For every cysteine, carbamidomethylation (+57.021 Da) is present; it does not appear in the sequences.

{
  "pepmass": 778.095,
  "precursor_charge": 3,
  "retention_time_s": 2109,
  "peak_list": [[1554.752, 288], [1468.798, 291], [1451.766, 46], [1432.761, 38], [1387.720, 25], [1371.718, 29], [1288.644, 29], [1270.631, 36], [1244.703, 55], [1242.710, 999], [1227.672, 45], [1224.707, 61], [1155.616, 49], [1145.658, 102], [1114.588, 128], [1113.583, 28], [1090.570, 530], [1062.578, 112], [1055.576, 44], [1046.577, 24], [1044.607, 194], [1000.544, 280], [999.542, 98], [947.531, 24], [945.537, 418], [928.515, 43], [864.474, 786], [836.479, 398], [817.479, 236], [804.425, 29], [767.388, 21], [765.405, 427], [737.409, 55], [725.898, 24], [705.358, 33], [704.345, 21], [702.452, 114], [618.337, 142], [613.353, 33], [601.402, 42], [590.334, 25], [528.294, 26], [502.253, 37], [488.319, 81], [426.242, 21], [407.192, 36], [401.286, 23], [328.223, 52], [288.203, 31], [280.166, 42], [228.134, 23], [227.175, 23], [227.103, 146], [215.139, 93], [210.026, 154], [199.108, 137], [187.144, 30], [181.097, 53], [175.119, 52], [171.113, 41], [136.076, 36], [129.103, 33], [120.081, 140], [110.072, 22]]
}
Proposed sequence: RFQSVFVPEPTVQDTISILR (99%)
Mods: none | Formula: C106H170N28O31 | Monoisotopic mass: 2331.2587 Da | Share of listed intensity explained: 76% | Bonds covered: 14 of 19 | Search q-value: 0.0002 | Protein: ATPase with chaperone activity, putative (ACA1_369850, L8GZ67) | Stretches of unproven order: R1-V5, P8-E9
Fragment matches: Imm-F at 120.081 | PT-CO internal at 171.113 | y(1) at 175.119 | PT-H2O internal at 181.097 | TI-CO internal at 187.144 | PT internal at 199.108 | TI internal at 215.139 | PE internal at 227.103 | IL internal at 227.175 | VQ internal at 228.134 | y(2) at 288.203 | y(3) at 401.286 | y(4) at 488.319 | y(5) at 601.402 | b(5) at 618.337 | y(6) at 702.452 | y(13)-H2O²⁺ at 725.898 | a(6) at 737.409 | b(6) at 765.405 | y(7) at 817.479 | a(7) at 836.479 | b(7) at 864.474 | y(8)-NH3 at 928.515 | y(8) at 945.537 | y(9) at 1044.607 | a(9) at 1062.578 | b(9) at 1090.570 | y(10) at 1145.658 | y(11)-H2O at 1224.707 | y(11) at 1242.710 | y(13)-NH3 at 1451.766 | y(13) at 1468.798

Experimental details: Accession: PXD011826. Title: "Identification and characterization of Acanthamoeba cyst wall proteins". Organism of origin: Acanthamoeba castellanii str. Neff. Conditions of this sample: strain: Neff; material: purified mature cyst walls. Digested with trypsin.